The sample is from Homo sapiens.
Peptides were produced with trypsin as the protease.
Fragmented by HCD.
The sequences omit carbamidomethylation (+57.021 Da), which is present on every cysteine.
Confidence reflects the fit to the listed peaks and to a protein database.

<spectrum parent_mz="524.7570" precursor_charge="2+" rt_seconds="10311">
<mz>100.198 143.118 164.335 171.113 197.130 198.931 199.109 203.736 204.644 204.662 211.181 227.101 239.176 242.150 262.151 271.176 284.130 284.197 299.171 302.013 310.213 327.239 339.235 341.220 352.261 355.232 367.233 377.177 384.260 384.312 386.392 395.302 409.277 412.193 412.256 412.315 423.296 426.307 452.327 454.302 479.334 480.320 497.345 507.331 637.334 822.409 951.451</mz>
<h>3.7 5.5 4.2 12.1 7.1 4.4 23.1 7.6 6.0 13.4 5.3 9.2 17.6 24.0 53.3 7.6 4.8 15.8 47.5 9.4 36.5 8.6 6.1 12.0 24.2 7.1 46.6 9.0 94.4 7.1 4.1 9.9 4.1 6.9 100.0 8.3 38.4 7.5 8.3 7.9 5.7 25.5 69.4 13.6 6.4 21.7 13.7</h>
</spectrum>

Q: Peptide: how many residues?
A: Peptide length = 9 residues.

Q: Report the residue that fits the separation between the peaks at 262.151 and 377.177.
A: The peaks are 115.026 apart, matching aspartate (D) with residue mass 115.027.

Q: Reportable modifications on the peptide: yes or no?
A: No modifications to list.

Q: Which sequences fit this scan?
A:
#1 PEGQFIDSR | confident

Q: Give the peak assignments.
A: 262.15 = y2, 199.11 = a2, 822.41 = y7, 951.45 = y8, 227.10 = b2, 377.18 = y3, 637.33 = y5, 284.13 = b3